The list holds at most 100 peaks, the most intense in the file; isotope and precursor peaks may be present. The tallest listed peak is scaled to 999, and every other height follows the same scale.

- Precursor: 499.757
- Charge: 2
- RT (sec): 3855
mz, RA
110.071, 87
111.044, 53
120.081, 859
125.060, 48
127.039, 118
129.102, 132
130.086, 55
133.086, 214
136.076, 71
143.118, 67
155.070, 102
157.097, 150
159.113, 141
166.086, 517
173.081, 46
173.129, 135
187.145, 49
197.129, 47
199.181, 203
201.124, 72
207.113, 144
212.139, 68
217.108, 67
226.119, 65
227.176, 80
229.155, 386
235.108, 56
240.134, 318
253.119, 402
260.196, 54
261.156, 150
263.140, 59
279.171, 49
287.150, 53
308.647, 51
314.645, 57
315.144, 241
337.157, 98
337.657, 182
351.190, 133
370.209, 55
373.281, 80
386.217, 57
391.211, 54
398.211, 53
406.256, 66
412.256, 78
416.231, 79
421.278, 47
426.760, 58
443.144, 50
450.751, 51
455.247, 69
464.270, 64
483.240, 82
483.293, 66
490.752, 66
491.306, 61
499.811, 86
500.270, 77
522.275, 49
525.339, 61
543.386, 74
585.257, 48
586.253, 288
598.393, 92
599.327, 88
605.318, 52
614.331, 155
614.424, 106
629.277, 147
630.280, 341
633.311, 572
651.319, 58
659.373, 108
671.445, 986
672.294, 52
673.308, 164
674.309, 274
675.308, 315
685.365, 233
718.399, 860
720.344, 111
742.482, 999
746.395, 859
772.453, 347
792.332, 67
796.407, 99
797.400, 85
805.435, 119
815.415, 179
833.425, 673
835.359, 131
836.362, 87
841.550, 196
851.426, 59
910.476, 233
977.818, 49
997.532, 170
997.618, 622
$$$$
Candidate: FSRGGQLSF
How sure: near certain
Chemical formula: C45H67N13O13; Calculated monoisotopic mass: 997.4981 Da; Share of listed intensity explained: 31%; Bonds covered: 5 of 8; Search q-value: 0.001; Taxon: Homo sapiens
Peak annotations: F immonium 120.081, y1 166.086, a2 207.113, b2 235.108, y2 253.119, b6-17^2+ 308.647, b3 391.211, parent-18^2+ 490.752, a6 605.318, b6 633.311, a7 718.399, b7 746.395, a8 805.435, b8-18 815.415, b8 833.425
Further peaks fit a co-eluting peptide: GTVAGAAVLLK (2+, m/z 500.31): y2 260.196, y3 373.281, y5 543.386, y6 614.424, y7 671.445, y8 742.482, y9 841.550

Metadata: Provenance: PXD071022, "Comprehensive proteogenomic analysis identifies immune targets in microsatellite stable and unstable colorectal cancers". The sample under study is from Homo sapiens. Sample details: material: primary tumor tissue (colon); clinical group: colorectal adenocarcinoma; extract: HLA class I peptides (W6/32 immunoprecipitation). No protease was added before measurement. The measurements were made on Orbitrap Ascend.